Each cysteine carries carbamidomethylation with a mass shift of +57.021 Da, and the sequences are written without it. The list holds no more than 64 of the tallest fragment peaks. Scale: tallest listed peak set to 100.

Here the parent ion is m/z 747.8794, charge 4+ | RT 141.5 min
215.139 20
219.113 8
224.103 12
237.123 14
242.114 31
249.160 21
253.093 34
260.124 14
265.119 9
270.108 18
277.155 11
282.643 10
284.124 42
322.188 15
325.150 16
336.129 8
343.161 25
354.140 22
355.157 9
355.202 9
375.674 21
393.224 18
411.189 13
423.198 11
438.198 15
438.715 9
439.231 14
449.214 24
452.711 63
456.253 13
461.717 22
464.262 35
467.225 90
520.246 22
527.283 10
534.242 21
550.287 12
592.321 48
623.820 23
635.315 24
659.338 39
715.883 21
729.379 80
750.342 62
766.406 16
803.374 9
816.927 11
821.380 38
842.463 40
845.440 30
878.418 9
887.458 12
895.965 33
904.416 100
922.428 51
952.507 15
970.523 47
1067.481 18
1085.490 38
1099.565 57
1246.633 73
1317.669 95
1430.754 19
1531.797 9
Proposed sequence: HDTLPADATYLTGTTIAFEQLHQAAFR
Probability correct: 0.99
Modifications: none
Calculated monoisotopic mass: 2987.4777 Da
Precursor error: +3.6 ppm
Bonds covered: 24 of 26
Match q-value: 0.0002
From protein: Peptidase_M16 domain-containing protein (ucr-2.1, G5EDD1)
Measured neutral mass: 2987.488 Da
Explained peaks: y2 at 322.19; y3 at 393.22; y4 at 464.26; y5 at 592.32; y6 at 729.38; y7 at 842.46; y8 at 970.52; y9 at 1099.57; y9++ at 550.29; y10 at 1246.63; y10++ at 623.82; y11 at 1317.67; y11++ at 659.34; y12 at 1430.75; y12++ at 715.88; y13 at 1531.80; y13++ at 766.41; y14++ at 816.93; y15++ at 845.44; y16++ at 895.97; y17++ at 952.51; b2 at 253.09; b3 at 354.14; b4 at 467.23; b5++ at 282.64; b6 at 635.32; b7 at 750.34; b7++ at 375.67; b8 at 821.38; b8++ at 411.19; b9 at 922.43; b9++ at 461.72; b10 at 1085.49; y16-NH3++ at 887.46; b3-H2O at 336.13; b4-H2O at 449.21; b8-H2O at 803.37; b9-H2O at 904.42; b9-H2O++ at 452.71; b10-H2O at 1067.48; b10-H2O++ at 534.24; a4 at 439.23; TL internal at 215.14; AF internal at 219.11; TY-CO internal at 237.12; TGT-H2O internal at 242.11; YL-CO internal at 249.16; TGT internal at 260.12; TY internal at 265.12; YL internal at 277.16; PAD internal at 284.12

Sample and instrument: Species in the dataset: Caenorhabditis elegans and Homo sapiens. Digestion of the proteins employed trypsin. Fragment spectra were generated by HCD and measured on Q Exactive HF.